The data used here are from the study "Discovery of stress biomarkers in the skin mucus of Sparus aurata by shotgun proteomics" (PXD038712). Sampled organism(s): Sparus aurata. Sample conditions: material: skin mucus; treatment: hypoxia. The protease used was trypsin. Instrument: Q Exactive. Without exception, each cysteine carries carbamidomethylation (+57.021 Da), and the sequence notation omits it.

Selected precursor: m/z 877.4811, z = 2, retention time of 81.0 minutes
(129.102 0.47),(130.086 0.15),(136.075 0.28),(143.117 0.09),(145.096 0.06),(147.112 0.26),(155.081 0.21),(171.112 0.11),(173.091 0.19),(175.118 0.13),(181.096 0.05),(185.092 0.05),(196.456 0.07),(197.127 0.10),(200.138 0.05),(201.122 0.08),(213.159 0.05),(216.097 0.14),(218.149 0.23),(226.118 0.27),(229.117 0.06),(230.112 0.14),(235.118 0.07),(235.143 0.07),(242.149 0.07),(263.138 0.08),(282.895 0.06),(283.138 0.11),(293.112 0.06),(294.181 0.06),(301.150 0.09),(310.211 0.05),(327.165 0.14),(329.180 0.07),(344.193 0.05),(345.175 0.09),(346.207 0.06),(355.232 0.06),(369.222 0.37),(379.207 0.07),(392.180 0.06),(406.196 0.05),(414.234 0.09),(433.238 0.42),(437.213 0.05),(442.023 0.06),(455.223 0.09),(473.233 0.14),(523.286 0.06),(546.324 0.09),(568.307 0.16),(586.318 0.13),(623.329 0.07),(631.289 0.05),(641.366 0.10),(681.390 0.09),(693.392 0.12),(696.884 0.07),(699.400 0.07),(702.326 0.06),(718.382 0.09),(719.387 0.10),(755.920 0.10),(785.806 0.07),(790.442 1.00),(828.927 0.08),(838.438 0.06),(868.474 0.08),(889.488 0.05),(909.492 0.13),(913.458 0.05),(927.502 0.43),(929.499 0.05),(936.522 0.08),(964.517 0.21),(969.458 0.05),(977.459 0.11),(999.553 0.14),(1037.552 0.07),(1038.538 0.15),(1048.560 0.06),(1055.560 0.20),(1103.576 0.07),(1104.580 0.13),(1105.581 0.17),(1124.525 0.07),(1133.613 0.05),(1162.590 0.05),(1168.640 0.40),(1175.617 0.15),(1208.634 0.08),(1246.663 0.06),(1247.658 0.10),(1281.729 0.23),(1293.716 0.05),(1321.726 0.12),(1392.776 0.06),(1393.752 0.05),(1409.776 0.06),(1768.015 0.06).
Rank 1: ATATQLLQHPFISQAK
ID confidence: firm, 99%
Molecular formula: C79H128N22O23 | Mass error: -2.6 ppm | Share of listed intensity explained: 65% | Bond coverage: 14 of 15 | Source protein: Serine/threonine-protein kinase 3 (STK3, A0A671TVJ7) | Protein positions: 366-381 | Organism: Sparus aurata | Order not shown by the fragments: A1-T2
Annotation: 147.112 (y1+), 218.149 (y2+), 346.207 (y3+), 433.238 (y4+), 546.324 (y5+), 693.392 (y6+), 790.442 (y7+), 927.502 (y8+), 1055.560 (y9+), 1168.640 (y10+), 1281.729 (y11+), 641.366 (y11++), 1409.776 (y12+), 755.920 (y13++), 173.091 (b2+), 345.175 (b4+), 473.233 (b5+), 586.318 (b6+), 699.400 (b7+), 964.517 (b9+), 1208.634 (b11+), 1321.726 (b12+), 129.102 (y1-H2O+), 130.086 (y1-NH3+), 200.138 (y2-H2O+), 201.122 (y2-NH3+), 329.180 (y3-NH3+), 909.492 (y8-H2O+), 1037.552 (y9-H2O+), 1038.538 (y9-NH3+), 696.884 (y12-NH3++), 155.081 (b2-H2O+), 226.118 (b3-H2O+), 327.165 (b4-H2O+), 455.223 (b5-H2O+), 568.307 (b6-H2O+), 681.390 (b7-H2O+), 145.096 (a2+), 936.522 (a9+), 868.474 (p-H2O++), 216.097 (SQ internal), 230.112 (TQ internal), 235.118 (HP internal), 242.149 (QL internal), 283.138 (ATQ-H2O internal), 301.150 (ATQ internal), 355.232 (QLL internal), 379.207 (LQH internal), 414.234 (ATQL internal)